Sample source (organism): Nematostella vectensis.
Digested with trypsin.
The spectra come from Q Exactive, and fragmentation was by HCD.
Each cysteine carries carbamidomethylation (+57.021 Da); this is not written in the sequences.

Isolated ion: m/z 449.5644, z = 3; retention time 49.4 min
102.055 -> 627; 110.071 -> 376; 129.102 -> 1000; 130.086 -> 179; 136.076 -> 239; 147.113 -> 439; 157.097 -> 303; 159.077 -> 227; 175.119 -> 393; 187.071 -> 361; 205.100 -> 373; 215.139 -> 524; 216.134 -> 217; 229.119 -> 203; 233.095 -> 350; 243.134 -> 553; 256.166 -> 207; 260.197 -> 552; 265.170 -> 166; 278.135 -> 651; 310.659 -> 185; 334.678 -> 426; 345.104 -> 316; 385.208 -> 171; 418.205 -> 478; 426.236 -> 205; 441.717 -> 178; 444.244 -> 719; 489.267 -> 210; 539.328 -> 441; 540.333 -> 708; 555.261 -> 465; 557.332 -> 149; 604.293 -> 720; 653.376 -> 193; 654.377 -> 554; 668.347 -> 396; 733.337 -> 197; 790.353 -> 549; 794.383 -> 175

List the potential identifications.
SKVEIGEDNDIK [almost certain, 99%]

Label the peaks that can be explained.
immonium E at 102.055, y1-H2O at 129.102, y1-NH3 at 130.086, y1 at 147.113, b2 at 216.134, y2 at 260.197, int(DND) at 345.104, b4-H2O at 426.236, b4 at 444.244, y4 at 489.267, b5 at 557.332, y5 at 604.293, y6 at 733.337, y7 at 790.353